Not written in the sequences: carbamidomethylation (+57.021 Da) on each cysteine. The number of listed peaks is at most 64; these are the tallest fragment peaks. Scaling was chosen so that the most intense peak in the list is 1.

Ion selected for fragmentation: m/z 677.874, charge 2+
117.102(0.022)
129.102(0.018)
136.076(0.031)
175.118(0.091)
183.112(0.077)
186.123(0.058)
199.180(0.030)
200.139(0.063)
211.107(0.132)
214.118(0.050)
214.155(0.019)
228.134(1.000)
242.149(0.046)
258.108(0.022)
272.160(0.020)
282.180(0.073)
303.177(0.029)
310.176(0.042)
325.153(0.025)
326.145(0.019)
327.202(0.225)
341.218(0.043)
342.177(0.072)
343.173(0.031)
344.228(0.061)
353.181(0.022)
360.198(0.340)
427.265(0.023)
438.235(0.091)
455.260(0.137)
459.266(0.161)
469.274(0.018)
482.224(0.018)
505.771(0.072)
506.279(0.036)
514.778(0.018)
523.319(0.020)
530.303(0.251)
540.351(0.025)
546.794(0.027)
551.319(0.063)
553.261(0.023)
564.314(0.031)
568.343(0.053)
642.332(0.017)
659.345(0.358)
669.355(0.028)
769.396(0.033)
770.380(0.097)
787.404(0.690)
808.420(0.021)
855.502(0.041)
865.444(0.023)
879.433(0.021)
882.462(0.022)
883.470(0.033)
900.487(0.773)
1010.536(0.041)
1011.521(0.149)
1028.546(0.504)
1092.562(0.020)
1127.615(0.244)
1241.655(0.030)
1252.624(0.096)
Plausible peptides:
1. LNVQLQEAVGQR (confidence 0.99)
Modified residues: none | Backbone bonds with an ion: 11 of 11 | Organism: Homo sapiens
Labelled peaks: y1 = 175.12, int(NV-CO) = 186.12, a2 = 200.14, b2-NH3 = 211.11, int(NV) = 214.12, int(QL-CO) = 214.16, b2 = 228.13, int(QL) = 242.15, int(QE) = 258.11, y2 = 303.18, b3-NH3 = 310.18, b3 = 327.20, int(VQL) = 341.22, int(NVQ) = 342.18, y3-NH3 = 343.17, y3 = 360.20, a4 = 427.27, b4-NH3 = 438.24, b4 = 455.26, y4 = 459.27, int(VQLQ) = 469.27, y9-H2O++ = 505.77, y9++ = 514.78, y5 = 530.30, a5 = 540.35, b5-NH3 = 551.32, y10++ = 564.31, b5 = 568.34, y6 = 659.35, parent-NH3++ = 669.36, y7-H2O = 769.40, y7-NH3 = 770.38, y7 = 787.40, b7-NH3 = 808.42, y8 = 900.49, y9-H2O = 1010.54, y9-NH3 = 1011.52, y9 = 1028.55, y10 = 1127.62, y11 = 1241.66

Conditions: Sampled organism(s): Homo sapiens. Fragmentation technique: HCD.